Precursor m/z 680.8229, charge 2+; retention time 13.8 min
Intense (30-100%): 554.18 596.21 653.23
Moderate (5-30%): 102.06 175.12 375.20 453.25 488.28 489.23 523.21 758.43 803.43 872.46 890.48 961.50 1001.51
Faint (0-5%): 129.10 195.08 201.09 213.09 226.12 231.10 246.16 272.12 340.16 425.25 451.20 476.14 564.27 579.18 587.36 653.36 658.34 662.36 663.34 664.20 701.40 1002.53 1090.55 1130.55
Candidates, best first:
* ETEENGNVIEAR [firm]
Modified residues: none
Formula: C54H89N17O24
Intensity explained: 19%
Source protein: mannose-1-phosphate guanylyltransferase (SAMN02745219_01535, A0A1M6FSL7)
Position in protein: 284-295
Precursor neutral mass: 1359.631 Da
Order not shown by the fragments: E1-T2
Fragment annotation: 102.06 [a1], 175.12 [y1], 213.09 [b2-H2O], 231.10 [b2], 246.16 [y2], 375.20 [y3], 488.28 [y4], 587.36 [y5], 701.40 [y6], 758.43 [y7], 872.46 [y8], 1001.51 [y9], 1130.55 [y10]

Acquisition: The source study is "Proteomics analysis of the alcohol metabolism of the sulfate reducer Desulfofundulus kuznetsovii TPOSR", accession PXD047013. Source species: Desulfofundulus sp. TPOSR. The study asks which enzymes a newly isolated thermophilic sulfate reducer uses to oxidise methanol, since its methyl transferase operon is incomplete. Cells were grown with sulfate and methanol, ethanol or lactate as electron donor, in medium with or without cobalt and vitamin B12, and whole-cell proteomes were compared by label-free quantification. Sample conditions: strain: TPOSR (DSM 110707); genome: GCF_011393055.1; material: cells; treatment: lactate (20 mM) as electron donor; time: mid-exponential phase. Protease used: trypsin. Note that the data were acquired on Orbitrap Exploris 480 with HCD fragmentation.